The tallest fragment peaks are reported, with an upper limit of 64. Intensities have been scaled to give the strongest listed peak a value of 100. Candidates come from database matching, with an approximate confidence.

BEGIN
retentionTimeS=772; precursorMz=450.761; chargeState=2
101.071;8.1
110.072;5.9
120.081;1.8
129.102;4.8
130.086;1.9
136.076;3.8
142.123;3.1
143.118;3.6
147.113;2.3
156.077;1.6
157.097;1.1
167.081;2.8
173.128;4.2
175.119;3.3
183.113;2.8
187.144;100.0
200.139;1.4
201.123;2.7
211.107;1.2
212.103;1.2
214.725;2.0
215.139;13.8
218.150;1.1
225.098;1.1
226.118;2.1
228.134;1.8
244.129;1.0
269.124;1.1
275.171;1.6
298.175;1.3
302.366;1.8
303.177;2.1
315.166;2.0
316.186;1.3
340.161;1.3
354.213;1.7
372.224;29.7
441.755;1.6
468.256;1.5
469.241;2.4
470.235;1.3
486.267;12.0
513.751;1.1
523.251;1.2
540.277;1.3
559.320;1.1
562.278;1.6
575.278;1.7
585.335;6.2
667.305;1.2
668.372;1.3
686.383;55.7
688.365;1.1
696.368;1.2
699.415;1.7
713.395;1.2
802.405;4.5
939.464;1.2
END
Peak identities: 129.10: y1-H2O+ | 130.09: y1-NH3+ | 147.11: y1+ | 187.14: a2+ | 200.14: y2-H2O+ | 201.12: y2-NH3+ | 212.10: int(NP) | 215.14: b2+ | 218.15: y2+ | 226.12: int(PGA) | 269.12: int(NPG) | 275.17: y3+ | 298.18: b3-H2O+ | 315.17: int(TVN) | 316.19: b3+ | 340.16: int(NPGA) | 354.21: y4-H2O+ | 372.22: y4+ | 441.76: p-H2O++ | 469.24: y5-NH3+ | 486.27: y5+ | 585.34: y6+ | 668.37: y7-H2O+ | 686.38: y7+
Rank 1: TITVNPGAK (high)
Mods: none | Molecular formula: C39H69N11O13 | Calculated monoisotopic mass: 899.5076 Da | Share of listed intensity explained: 77% | Bond coverage: 7 of 8 | Source protein: D-alanyl-D-alanine carboxypeptidase (dacB, A0A128MI71) | Residues: 180-188 | Organism: Legionella pneumophila | Neutral mass: 899.507 Da | Termini: one end was not made by the enzyme | Order not fixed by the main ion series: T1-I2

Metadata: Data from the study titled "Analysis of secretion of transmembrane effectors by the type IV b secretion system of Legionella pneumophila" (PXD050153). Organism of origin: Legionella pneumophila. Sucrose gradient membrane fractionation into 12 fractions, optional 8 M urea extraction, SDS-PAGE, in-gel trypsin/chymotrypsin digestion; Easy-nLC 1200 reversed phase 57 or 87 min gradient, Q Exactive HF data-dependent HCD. Proteins were cut into peptides with trypsin. Fragmentation | HCD.